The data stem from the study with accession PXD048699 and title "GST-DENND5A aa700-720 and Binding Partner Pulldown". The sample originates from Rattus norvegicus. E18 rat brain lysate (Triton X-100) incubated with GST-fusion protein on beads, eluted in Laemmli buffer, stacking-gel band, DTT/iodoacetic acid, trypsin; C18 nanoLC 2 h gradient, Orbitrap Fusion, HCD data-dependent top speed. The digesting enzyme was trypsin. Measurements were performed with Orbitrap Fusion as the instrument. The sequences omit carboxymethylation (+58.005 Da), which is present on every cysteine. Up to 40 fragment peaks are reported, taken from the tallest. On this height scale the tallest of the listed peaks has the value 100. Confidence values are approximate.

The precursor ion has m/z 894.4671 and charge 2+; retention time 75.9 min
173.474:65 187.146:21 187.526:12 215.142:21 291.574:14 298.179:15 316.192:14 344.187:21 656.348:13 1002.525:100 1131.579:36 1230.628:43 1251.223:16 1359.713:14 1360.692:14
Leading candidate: TITLEVEPSDTIENVK (confidence 85%)
Modified residues: none
Chemical formula: C77H130N18O30
Calculated monoisotopic mass: 1786.9200 Da
Error: -0.2 ppm
Explained intensity: 51%
Cleavages seen: 4 of 15
Measured neutral mass: 1786.920 Da
Order not shown by the fragments: T1-I2, L4-E5, V6-E7, P8-K16
Explained peaks: 187.146 (a2), 215.142 (b2), 298.179 (b3-H2O), 316.192 (b3), 1002.525 (y9), 1230.628 (y11)